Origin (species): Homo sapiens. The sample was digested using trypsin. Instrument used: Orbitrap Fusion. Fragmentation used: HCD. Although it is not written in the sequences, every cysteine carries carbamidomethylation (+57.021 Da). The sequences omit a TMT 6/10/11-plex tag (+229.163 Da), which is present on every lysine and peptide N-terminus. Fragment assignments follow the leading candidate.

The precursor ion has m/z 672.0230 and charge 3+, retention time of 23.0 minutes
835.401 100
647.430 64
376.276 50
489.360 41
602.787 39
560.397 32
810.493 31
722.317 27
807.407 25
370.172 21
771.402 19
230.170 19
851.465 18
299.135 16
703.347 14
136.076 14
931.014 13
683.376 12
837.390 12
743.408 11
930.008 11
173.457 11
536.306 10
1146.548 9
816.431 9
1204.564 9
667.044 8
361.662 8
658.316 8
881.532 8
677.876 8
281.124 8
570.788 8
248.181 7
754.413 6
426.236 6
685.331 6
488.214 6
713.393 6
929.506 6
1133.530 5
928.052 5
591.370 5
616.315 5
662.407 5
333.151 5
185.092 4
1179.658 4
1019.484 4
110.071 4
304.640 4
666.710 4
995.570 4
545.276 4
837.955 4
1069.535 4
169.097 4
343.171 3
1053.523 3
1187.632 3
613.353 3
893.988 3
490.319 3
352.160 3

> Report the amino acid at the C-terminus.
K, that is, lysine.

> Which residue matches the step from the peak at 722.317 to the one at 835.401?
Here the gap is 113.084, a match for leucine or isoleucine (L/I) with its residue mass of 113.084.

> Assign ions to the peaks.
376.28: y1 +K, 489.36: y2 +I, 560.40: y3 +A, 647.43: y4 +S, 810.49: y5 +Y, 881.53: y6 +A, 995.57: y7 +N, 1179.66: y9 +PS, 722.32: b5, 835.40: b6 +L, 1019.48: b8 +PS, 1133.53: b9 +N, 1204.56: b10 +A, 658.32: b5-CH4SO, 771.40: b6-CH4SO, 1069.54: b9-CH4SO, 807.41: a6, 185.09: int PS, 281.12: int PSN-H2O, 299.14: int PSN, 370.17: int PSNA, 136.08: imm(Y), 230.17: tag ion

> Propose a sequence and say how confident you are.
ACM(ox)GGLPSNAYSAIK
Assignment confidence: 99%